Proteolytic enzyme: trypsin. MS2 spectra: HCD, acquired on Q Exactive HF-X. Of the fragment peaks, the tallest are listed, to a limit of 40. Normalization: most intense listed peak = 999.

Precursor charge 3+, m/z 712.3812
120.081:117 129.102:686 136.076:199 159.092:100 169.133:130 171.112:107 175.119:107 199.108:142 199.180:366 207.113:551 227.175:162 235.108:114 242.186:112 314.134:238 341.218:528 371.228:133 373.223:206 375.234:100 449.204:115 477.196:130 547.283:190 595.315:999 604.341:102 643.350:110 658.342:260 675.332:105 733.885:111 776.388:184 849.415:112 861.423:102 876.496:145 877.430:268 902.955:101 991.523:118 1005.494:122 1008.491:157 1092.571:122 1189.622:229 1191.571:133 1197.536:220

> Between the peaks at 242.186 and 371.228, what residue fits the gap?
The match is glutamate (E): gap 129.042, residue mass 129.043.

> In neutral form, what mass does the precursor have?
(m/z − 1.00728) × 3 = 2134.122 Da.

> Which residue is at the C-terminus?
Residue: arginine (R).

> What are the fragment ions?
175.119,y1 +R
375.234,y3 +IS
547.283,y5 +GD
776.388,y7 +TQ
877.430,y8 +T
1005.494,y9 +Q
1191.571,y10 +W
242.186,b2 +LK
371.228,b3 +E
120.081,F immonium
159.092,W immonium

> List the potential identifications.
1) LKEIFAK[+114.0429]WQTTQGDISR (prob. 99%)

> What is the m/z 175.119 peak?
The annotation at m/z 175.119 is y1, which stands for the last residue (R), charge 1+.

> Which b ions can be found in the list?
b2 and b3.